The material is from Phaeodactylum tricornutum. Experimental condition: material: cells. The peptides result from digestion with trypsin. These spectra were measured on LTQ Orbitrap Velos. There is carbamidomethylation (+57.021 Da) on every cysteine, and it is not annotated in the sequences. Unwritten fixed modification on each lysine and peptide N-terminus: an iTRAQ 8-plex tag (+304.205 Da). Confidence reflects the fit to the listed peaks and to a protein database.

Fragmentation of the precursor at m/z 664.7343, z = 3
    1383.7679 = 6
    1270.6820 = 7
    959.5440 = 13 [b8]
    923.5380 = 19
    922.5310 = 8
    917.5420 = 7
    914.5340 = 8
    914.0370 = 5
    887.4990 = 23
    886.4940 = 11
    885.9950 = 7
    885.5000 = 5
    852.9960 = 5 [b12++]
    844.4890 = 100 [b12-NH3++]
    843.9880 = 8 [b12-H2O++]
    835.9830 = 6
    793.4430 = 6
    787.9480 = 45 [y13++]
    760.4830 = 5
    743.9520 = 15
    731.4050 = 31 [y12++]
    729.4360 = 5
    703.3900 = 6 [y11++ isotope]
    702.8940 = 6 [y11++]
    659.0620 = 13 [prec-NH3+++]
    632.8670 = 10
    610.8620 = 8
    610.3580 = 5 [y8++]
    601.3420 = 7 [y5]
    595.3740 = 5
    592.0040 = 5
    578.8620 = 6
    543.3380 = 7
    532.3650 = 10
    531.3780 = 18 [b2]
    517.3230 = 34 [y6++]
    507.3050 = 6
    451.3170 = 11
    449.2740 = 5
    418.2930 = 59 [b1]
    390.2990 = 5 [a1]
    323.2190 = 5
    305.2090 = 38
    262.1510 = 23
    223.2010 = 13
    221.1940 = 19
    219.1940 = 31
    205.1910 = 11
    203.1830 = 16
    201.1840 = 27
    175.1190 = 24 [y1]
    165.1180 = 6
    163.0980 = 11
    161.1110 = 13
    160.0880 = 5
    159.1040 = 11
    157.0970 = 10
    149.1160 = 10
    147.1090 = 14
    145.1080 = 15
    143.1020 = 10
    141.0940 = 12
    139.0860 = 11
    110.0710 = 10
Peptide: LLGGGAADKGQQLR
P(correct): 99%
Lower-ranked matches: none
Monoisotopic mass: 1991.1737 Da; Matched intensity: 41%; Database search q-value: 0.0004; From protein: Uncharacterized protein (PTTT1_LOCUS2780, A0A8J9WZL0); Taxon: Phaeodactylum tricornutum; Measured neutral mass: 1991.181 Da